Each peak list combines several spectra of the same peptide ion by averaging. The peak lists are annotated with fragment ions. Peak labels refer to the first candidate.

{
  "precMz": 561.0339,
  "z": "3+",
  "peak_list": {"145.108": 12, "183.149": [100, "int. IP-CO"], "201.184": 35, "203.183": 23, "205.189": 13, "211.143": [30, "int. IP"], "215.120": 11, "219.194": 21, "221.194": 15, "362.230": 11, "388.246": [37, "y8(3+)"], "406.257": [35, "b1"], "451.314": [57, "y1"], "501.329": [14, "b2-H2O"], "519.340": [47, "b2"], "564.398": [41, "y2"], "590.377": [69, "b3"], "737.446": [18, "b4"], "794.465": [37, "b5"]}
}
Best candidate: [+304.2054]-TLAFGIPIIK[+304.2054] (prob. 99%)
Modified residues: an iTRAQ 8-plex tag on the N-terminus and an iTRAQ 8-plex tag on K10
Protein match: DEAD-box ATP-dependent RNA helicase 3, chloroplastic (RH3, Q8L7S8)
Order taken from the database: I6-I8

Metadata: Sample origin: Arabidopsis thaliana. Fragmentation was carried out by HCD.